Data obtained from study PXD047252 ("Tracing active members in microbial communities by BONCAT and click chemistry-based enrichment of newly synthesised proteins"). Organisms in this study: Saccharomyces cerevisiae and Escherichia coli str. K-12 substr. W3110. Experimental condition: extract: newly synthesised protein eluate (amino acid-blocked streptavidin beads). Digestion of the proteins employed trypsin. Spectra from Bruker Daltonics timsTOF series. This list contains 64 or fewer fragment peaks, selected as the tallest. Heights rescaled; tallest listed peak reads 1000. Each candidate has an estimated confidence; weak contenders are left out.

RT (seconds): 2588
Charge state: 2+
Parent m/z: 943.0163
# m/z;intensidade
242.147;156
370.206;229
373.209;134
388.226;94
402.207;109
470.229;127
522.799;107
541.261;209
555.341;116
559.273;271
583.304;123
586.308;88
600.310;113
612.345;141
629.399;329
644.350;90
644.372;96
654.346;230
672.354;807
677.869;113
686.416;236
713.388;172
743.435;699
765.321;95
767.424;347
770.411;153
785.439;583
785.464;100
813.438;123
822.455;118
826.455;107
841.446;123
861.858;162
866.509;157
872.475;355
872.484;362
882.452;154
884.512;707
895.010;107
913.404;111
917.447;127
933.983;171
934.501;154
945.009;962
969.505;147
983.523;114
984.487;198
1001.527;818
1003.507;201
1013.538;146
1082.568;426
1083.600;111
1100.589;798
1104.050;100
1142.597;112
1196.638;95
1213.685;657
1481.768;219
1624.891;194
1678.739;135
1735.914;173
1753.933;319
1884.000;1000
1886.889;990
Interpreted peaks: 388.226 is y_3 +QQL | 629.399 is y_5 +KI | 686.416 is y_6 +G | 743.435 is y_7 +G | 872.484 is y_8 +E | 1001.527 is y_9 +E | 1100.589 is y_10 +V | 1213.685 is y_11 +I | 559.273 is b_6 | 672.354 is b_7 +L | 785.439 is b_8 +I | 884.512 is b_9 +V | 1013.538 is b_10 +E | 1142.597 is b_11 +E | 813.438 is b_16 2+ | 1753.933 is b_17 +Q | 370.206 is y_3-H2O | 983.523 is y_9-H2O | 984.487 is y_9-NH3 | 1082.568 is y_10-H2O | 1196.638 is y_11-NH3 | 470.229 is b_5-H2O | 541.261 is b_6-H2O | 654.346 is b_7-H2O | 767.424 is b_8-H2O | 866.509 is b_9-H2O | 1735.914 is b_17-H2O | 934.501 is precursor-NH3 2+
Proposed sequence: ASEISALIVEEGGKIQQL
ID confidence: near certain, 99%
Mods: none
Formula: C82H141N21O29
Calculated monoisotopic mass: 1884.0204 Da
Backbone bonds with an ion: 11 of 17
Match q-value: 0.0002
Protein match: Lactaldehyde dehydrogenase (aldA, P25553)
Taxon: Escherichia coli
Measured neutral mass: 1884.018 Da
Specificity: one end was not made by the enzyme